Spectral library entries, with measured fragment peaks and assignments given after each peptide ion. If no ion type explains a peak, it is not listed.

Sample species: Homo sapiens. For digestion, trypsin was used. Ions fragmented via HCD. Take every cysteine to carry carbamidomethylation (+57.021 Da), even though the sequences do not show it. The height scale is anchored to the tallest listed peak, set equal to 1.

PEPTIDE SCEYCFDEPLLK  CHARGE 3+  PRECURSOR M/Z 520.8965
102.055 ... 0.24 (immonium E)
120.081 ... 1.00 (immonium F)
129.102 ... 0.30 (y(1)-H2O)
130.086 ... 0.19 (y(1)-NH3)
133.043 ... 0.15 (immonium C(cam))
136.076 ... 0.30 (immonium Y)
147.113 ... 0.32 (y(1))
183.149 ... 0.09 (internal PL-CO)
211.144 ... 0.10 (internal PL)
217.081 ... 0.06 (internal DE-CO)
245.076 ... 0.07 (internal DE)
248.070 ... 0.18 (b(2))
260.197 ... 0.16 (y(2))
263.105 ... 0.09 (internal FD)
324.227 ... 0.03 (internal PLL)
342.128 ... 0.06 (internal DEP)
377.112 ... 0.28 (b(3))
435.134 ... 0.03 (internal CEY-H2O)
453.141 ... 0.04 (internal CEY)
455.215 ... 0.05 (internal DEPL)
470.334 ... 0.23 (y(4))
540.177 ... 0.11 (b(4))
581.367 ... 0.09 (y(5)-H2O)
599.378 ... 0.08 (y(5))
714.405 ... 0.23 (y(6))
861.472 ... 0.10 (y(7))
Conf.: 99%